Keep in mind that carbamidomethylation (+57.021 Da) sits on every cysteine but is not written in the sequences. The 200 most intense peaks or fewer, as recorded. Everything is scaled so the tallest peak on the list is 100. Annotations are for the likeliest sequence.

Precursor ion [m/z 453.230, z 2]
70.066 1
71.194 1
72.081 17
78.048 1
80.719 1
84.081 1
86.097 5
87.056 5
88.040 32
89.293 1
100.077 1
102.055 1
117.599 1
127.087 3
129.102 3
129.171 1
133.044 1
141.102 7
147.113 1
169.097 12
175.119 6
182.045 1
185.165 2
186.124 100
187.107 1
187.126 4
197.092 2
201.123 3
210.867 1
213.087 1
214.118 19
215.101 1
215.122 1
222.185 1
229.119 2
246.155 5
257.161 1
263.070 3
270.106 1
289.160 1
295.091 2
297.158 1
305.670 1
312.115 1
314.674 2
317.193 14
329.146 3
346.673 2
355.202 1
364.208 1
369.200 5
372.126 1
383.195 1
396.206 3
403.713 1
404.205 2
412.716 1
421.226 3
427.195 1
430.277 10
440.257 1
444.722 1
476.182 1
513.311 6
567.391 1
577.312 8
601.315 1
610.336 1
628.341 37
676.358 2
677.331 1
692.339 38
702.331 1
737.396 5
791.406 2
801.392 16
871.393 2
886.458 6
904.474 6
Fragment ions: 175.119 is y1, 246.155 is y2, 317.193 is y3, 430.277 is y4, 577.312 is y5, 289.160 is y5++, 692.339 is y6, 346.673 is y6++, 791.406 is y7, 396.206 is y7++, 214.118 is b2, 329.146 is b3, 476.182 is b4, 513.311 is y5-CH4SO, 257.161 is y5-CH4SO++, 628.341 is y6-CH4SO, 314.674 is y6-CH4SO++, 364.208 is y7-CH4SO++, 197.092 is b2-NH3, 312.115 is b3-NH3, 87.056 is a1, 186.124 is a2, 421.226 is precursor-CH4SO++, 187.107 is int(VD-CO), 215.101 is int(VD), 263.070 is int(DM[Oxidation]), 72.081 is immonium V, 86.097 is immonium L/I, 88.040 is immonium D, 187.126 is a2 M+1, 215.122 is b2 M+1
Plausible peptides:
1. NVDM[Oxidation]IAAR [99%]
Calculated monoisotopic mass: 904.4437 Da
Explained intensity: 77%
Bond coverage: 7 of 7
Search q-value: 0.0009
Neutral mass: 904.445 Da
Order not fixed by the main ion series: none

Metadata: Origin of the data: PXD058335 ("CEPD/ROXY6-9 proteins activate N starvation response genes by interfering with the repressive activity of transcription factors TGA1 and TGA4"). This sample is of Arabidopsis thaliana origin. Roots labeled with 150 µM biotin for 1 h; streptavidin bead enrichment of biotinylated proteins, SDS-PAGE in-gel trypsin digest, C18 StageTip cleanup; nanoLC-MS/MS on Q Exactive HF, DDA top10 HCD. Sample conditions: strain: Col-0; material: root; treatment: biotin 150 µM, 1 h; extract: streptavidin pull-down of biotinylated proteins. The sample was digested using trypsin. These spectra were measured on Q Exactive HF. Fragments with a clear isotope pattern were recalculated as singly charged ions.